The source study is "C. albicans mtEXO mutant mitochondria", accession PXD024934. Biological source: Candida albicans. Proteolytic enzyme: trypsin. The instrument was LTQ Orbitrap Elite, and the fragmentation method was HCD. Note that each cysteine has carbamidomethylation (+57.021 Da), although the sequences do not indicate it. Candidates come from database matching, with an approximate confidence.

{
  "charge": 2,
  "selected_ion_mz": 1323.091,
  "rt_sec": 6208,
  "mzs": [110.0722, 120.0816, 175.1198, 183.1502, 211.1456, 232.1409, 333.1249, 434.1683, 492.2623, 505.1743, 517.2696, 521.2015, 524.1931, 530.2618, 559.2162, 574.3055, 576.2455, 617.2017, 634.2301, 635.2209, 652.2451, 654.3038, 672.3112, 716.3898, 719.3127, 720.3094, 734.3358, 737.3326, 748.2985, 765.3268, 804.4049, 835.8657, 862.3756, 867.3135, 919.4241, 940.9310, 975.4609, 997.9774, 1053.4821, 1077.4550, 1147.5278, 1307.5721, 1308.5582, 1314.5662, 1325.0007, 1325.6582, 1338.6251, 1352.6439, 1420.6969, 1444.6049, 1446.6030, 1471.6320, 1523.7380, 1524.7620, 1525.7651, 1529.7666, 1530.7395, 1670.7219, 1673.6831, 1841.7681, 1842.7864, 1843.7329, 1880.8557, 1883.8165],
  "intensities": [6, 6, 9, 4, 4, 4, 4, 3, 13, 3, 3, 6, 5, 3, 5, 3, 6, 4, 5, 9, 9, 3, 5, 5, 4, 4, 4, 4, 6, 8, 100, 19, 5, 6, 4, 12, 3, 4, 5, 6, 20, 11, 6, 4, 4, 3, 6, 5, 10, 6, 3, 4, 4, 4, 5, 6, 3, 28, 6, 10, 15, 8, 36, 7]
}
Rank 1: FGDNSMIPIPEHCPMDPTNPYGR
Certainty: 99%
Formula: C114H169N31O36S3
Monoisotopic mass: 2644.1509 Da
Matched intensity: 74%
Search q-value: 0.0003
Protein match: Bifunctional protein GAL10 (GAL10, A0A1D8PCN0)
Protein positions: 137-159
Protein's organism: Candida albicans
Identified fragments:
110.0722	imm H
120.0816	imm F
175.1198	y1
183.1502	internal IP-CO
211.1456	internal IP
232.1409	y2
333.1249	internal NSM
434.1683	b4
492.2623	y4
521.2015	b5
524.1931	internal PEHC
634.2301	b6-H2O
635.2209	b6-NH3
652.2451	b6
734.3358	internal PIPEHC
737.3326	a7
748.2985	b7-NH3
765.3268	b7
804.4049	y7
835.8657	y14++
862.3756	b8
919.4241	y8
940.9310	y16++
975.4609	b9
1077.4550	b19++
1147.5278	y10
1307.5721	y11
1314.5662	parent-NH3++
1338.6251	b12
1444.6049	y12
1670.7219	y14
1841.7681	b16
1842.7864	b16 M+1
1880.8557	y16